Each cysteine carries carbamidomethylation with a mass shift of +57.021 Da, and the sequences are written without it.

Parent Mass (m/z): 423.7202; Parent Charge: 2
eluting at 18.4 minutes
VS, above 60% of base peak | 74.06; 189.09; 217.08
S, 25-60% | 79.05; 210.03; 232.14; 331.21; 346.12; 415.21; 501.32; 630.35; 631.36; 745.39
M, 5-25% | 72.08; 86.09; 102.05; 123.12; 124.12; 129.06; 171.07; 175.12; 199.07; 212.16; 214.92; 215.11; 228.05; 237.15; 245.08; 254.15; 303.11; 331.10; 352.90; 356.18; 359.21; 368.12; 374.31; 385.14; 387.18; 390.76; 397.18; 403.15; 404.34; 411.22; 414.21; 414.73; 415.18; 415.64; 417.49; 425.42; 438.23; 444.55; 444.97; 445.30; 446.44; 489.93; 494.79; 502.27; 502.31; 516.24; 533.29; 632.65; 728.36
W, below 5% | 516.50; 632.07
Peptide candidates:
* TDEGIVGR | high
Calculated mass: 845.4243 Da
Bonds covered: 7 of 7
Neutral mass: 845.426 Da
Residues whose order the peaks leave open: none
Fragment annotation: a2 at 189.09 | a1 at 74.06 | b2 at 217.08 | y3 at 331.21 | b3 at 346.12 | y6 at 630.35 | y5 at 501.32 | prec-NH3²⁺ at 415.21 | y2 at 232.14 | y7 at 745.39 | y1 at 175.12 | b2-H2O at 199.07 | immonium V at 72.08 | immonium L/I at 86.09 | b4-H2O at 385.14 | int DEGI at 415.18 | y2-NH3 at 215.11 | b4 at 403.15 | b5 at 516.24 | y7-NH3 at 728.36

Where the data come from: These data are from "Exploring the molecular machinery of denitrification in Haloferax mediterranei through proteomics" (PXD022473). This sample is of Haloferax mediterranei ATCC 33500 origin. The sample: strain: R-4 (ATCC 33500); material: membrane fraction (detergent micelles); genotype: wild type; treatment: anaerobic with 50 mM nitrate (denitrifying); time: 6 days anaerobic incubation; medium: 20% salt water with 0.5% yeast extract; extract: Triton X-100 solubilised membrane proteins; method: reversed-phase peptide LC, positive ESI QTOF, Auto MS/MS. The proteins were cleaved with trypsin. Ion dissociation was performed by CID.